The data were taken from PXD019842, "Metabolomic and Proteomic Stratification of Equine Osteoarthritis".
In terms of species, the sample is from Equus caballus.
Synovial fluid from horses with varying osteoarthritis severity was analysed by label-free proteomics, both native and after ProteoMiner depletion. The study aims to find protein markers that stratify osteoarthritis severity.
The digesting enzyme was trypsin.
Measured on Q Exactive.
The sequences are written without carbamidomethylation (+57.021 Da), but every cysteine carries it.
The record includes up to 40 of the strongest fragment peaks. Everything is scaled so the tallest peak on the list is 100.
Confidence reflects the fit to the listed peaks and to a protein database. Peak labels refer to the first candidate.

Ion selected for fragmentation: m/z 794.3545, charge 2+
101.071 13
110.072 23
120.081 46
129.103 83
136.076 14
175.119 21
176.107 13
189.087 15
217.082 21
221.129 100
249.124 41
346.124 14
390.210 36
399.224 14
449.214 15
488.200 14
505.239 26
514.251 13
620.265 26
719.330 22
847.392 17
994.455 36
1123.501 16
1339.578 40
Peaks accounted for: 101.07: imm Q; 120.08: imm F; 175.12: y1; 189.09: int. SE-CO; 217.08: int. SE; 221.13: a2; 249.12: b2; 346.12: int. SEE; 390.21: y3; 505.24: y4; 620.27: y5; 719.33: y6; 847.39: y7; 994.46: y8; 1123.50: y9; 1339.58: y11
Best match: TFSEEFQVDDTNR, probability 99%
Modifications: none | Formula: C67H98N18O27 | Share of listed intensity explained: 72% | Protein match: Pregnancy zone protein (LOC100061763, F6REX3)